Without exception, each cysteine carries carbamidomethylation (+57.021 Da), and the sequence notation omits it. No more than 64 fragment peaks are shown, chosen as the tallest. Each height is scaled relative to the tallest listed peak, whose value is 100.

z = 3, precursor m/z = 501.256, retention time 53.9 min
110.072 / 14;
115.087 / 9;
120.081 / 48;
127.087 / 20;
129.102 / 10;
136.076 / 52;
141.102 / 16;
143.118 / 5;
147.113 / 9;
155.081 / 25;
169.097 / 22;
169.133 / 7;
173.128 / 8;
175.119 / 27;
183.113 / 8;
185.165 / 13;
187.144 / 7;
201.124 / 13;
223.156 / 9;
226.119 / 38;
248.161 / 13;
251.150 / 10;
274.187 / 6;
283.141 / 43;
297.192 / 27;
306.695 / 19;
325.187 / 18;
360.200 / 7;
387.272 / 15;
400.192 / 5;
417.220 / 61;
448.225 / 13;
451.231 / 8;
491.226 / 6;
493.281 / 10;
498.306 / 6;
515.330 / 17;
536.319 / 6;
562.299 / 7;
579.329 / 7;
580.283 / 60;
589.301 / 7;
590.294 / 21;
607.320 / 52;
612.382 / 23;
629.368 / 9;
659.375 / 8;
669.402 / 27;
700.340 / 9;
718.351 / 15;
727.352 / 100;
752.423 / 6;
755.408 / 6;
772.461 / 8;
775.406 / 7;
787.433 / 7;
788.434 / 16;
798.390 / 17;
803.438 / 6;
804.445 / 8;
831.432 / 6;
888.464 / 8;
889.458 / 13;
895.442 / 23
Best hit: GPAVPANPAFYGGQR (firm)
PTMs: none
Molecular formula: C68H100N20O19
Calculated monoisotopic mass: 1500.7474 Da
Explained intensity: 64%
Cleavages seen: 11 of 14
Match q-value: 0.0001
Marked peaks:
175.119 → y1 +R
360.200 → y3 +GQ
417.220 → y4 +G
580.283 → y5 +Y
727.352 → y6 +F
798.390 → y7 +A
895.442 → y8 +P
448.225 → y8++
155.081 → b2 +GP
226.119 → b3 +A
325.187 → b4 +V
493.281 → b6 +PA
607.320 → b7 +N
775.406 → b9 +PA
400.192 → y4-NH3
590.294 → b7-NH3
127.087 → a2
297.192 → a4
579.329 → a7
141.102 → int. PA-CO
169.097 → int. PA
283.141 → int. PAN
451.231 → int. PANPA
120.081 → imm(F)
136.076 → imm(Y)

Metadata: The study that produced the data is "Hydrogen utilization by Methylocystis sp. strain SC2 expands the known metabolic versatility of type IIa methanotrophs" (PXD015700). The material is from Methylocystis hydrogenophila. Sample details: strain: SC2; material: cells. Digest: trypsin. Tandem mass spectra were obtained on Q Exactive.